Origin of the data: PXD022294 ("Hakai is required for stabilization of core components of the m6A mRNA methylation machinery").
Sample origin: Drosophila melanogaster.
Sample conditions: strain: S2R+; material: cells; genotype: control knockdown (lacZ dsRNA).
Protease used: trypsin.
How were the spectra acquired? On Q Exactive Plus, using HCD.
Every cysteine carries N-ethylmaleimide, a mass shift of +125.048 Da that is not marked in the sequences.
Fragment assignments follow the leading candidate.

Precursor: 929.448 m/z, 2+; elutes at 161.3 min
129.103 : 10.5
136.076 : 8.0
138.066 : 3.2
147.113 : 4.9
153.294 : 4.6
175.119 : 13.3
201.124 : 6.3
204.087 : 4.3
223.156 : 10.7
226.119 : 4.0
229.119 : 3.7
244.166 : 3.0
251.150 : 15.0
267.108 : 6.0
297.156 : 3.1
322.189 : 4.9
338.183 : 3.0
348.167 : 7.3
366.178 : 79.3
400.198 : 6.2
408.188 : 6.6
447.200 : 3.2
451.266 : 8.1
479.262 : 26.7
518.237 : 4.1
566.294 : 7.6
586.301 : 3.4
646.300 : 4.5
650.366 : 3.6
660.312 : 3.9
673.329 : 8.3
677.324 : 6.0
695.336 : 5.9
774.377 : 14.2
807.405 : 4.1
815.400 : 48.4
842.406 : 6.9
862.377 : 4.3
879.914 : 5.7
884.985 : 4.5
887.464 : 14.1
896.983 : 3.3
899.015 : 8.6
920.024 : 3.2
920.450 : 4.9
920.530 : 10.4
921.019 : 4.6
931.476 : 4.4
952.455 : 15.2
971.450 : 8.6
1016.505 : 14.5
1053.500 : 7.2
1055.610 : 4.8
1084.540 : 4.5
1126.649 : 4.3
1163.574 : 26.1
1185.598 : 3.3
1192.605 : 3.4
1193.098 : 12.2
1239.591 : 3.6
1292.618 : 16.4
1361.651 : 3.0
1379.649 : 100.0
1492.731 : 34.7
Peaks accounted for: y1 +R (175.119), y2 +F (322.189), y4 +YT (586.301), y5 +S (673.329), y6 +T (774.377), y7 +L (887.464), y8 +E (1016.505), y9 +F (1163.574), y10 +E (1292.618), y11 +S (1379.649), y12 +I (1492.731), y13^2+ +H (815.400), y14^2+ +E (879.914), b2 +VE (229.119), b3 +H (366.178), b4 +I (479.262), b5 +S (566.294), b6 +E (695.336), b7 +F (842.406), b8 +E (971.450), b9 +L (1084.540), y11-18 (1361.651), b3-18 (348.167), b6-18 (677.324), a2 (201.124), a3 (338.183), a4 (451.266), p-18^2+ (920.450), int HI-28 (223.156), int HI (251.150), int EH (267.108), imm Y (136.076)
Putative peptide: VEHISEFELTSYTFR
Confidence: 90%
PTMs: none
Chemical formula: C85H124N20O27
Share of listed intensity explained: 75%
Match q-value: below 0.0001
Precursor neutral mass: 1856.881 Da
Residues the ladder does not order: Y12-T13